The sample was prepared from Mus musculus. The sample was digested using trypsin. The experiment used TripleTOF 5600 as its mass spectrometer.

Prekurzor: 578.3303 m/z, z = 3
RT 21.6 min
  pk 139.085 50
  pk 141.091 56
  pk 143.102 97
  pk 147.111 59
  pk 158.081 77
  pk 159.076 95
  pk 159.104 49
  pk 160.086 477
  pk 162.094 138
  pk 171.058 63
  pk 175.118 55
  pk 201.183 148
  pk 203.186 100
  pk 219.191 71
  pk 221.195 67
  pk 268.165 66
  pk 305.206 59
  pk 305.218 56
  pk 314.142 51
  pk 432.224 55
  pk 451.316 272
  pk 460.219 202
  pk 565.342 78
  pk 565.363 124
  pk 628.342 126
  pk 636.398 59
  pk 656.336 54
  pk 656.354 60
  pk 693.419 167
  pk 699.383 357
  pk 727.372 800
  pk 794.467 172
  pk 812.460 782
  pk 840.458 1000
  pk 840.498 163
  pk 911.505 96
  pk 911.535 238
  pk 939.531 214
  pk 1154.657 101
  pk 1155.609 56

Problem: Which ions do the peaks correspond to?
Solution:
y1 +K[iTRAQ8plex]	451.316
y2 +N	565.363
y3 +A	636.398
y4 +G	693.419
y5 +T	794.467
b4	460.219
b6 +PV	656.336
b7 +A	727.372
b8 +L	840.458
b9 +V	939.531
a6	628.342
a7	699.383
a8	812.460
a9	911.535
int TG	159.076
int PVA	268.165

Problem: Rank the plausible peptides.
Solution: [Acetyl]-SSSRPVALVTGANK[iTRAQ8plex] 99%